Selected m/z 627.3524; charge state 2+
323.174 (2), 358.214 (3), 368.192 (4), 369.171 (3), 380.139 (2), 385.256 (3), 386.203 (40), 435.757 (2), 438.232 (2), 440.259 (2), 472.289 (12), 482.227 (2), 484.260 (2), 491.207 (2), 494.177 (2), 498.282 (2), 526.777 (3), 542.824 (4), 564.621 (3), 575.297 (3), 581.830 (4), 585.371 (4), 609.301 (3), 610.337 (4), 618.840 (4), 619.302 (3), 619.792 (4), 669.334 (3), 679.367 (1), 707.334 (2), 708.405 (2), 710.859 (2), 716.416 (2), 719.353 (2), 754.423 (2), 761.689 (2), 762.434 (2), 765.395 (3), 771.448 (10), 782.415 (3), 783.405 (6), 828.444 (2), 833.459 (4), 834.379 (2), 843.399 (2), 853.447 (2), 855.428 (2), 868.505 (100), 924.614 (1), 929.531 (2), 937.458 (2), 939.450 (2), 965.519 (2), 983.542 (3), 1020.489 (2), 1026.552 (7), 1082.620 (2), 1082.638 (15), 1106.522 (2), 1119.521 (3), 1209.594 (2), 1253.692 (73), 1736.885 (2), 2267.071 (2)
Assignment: GNK[+86.0368]PWISLPR
Estimated confidence: 90%
PTMs: hydroxyisobutyrylation on K3 | Precursor error: -2.0 ppm | Intensity explained: 72% | Bond coverage: 6 of 9 | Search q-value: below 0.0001 | Measured neutral mass: 1252.690 Da
Identified fragments: a3 (358.214); b3-H2O (368.192); b3-NH3 (369.171); y3 (385.256); b3 (386.203); y4 (472.289); y5 (585.371); precursor-NH3^2 (618.840); b5 (669.334); y6-NH3 (754.423); b6-NH3 (765.395); y6 (771.448); b6 (782.415); y7 (868.505); b8-NH3 (965.519); y8 (1082.638); precursor (1253.692)

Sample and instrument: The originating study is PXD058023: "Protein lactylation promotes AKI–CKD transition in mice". Material from Mus musculus was analysed. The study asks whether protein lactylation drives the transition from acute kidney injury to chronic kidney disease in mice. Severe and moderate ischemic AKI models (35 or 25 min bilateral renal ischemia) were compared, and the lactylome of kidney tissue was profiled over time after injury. Experimental condition: material: kidney. Protease: trypsin. Mass spectrometer used: timsTOF Pro. These are deconvoluted peaks, so an ion of higher charge, the precursor included, can appear at its 1+ m/z.